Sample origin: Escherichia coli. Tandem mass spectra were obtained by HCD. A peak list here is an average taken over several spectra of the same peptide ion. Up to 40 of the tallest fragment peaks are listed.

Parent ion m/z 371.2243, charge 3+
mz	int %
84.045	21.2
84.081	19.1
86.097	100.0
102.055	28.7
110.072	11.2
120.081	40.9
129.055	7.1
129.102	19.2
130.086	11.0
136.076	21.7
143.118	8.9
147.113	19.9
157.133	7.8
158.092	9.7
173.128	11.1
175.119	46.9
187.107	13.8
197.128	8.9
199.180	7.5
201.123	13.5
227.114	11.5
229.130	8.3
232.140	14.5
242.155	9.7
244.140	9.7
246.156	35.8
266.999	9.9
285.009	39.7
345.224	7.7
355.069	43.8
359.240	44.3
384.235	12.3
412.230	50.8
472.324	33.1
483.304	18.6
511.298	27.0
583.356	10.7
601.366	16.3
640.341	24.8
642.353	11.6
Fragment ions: imm(E-H2O) (84.05); imm(L/I) (86.10); imm(E) (102.06); y1-NH3 (158.09); y1 (175.12); b2-NH3 (227.11); y2-NH3 (229.13); b2 (244.14); y2 (246.16); y3 (359.24); a4 (384.24); b4 (412.23); y4 (472.32); a5 (483.30); b5 (511.30); y5-H2O (583.36); y5 (601.37); b6 (640.34)
Top candidate: SRPAVELLAR, firm, 99%
Theoretical neutral mass: 1110.6509 Da
Intensity explained: 59%
Cleavages seen: 7 of 9
Protein: Trans-aconitate 2-methyltransferase (tam, P76145)
Location: 17-26
Protein's organism: Escherichia coli
Order taken from the database: S1-R2, P3-A4